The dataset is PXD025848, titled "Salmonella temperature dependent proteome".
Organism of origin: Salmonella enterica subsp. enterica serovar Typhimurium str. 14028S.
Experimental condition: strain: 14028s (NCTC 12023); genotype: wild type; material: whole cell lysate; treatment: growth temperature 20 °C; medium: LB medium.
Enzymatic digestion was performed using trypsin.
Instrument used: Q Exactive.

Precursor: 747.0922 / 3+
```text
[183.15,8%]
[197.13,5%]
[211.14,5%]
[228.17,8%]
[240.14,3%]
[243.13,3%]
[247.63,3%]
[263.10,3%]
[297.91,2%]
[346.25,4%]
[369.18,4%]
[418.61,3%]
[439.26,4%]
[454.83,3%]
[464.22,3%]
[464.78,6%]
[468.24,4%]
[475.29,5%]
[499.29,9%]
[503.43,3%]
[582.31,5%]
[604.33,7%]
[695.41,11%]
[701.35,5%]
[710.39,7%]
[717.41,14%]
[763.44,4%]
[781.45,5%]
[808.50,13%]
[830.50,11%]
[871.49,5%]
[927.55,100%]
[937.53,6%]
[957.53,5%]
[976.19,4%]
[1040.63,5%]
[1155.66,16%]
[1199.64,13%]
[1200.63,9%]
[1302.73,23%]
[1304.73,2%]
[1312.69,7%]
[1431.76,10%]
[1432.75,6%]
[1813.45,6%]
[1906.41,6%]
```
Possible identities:
1. VKVGDPVIEFDLPLLEEKAK	very strong
Molecular formula: C104H171N23O31
Matched intensity: 72%
Bond coverage: 13 of 19
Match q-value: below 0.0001
Precursor neutral mass: 2238.255 Da
Order not shown by the fragments: V1-K2, V3-D5, P6-V7, K18-K20
Marked peaks: [(197.13, "int. PV"), (211.14, "b2-NH3+"), (228.17, "b2+"), (243.13, "int. IE"), (263.10, "int. FD"), (346.25, "y3+"), (369.18, "int. VGDP"), (475.29, "y4+"), (499.29, "b5+"), (582.31, "int. PLLEE"), (604.33, "y5+"), (695.41, "b7+"), (701.35, "int. PVIEFD"), (717.41, "y6+"), (808.50, "b8+"), (830.50, "y7+"), (927.55, "y8+"), (937.53, "b9+"), (1040.63, "y9+"), (1155.66, "y10+"), (1199.64, "b11+"), (1302.73, "y11+"), (1431.76, "y12+")]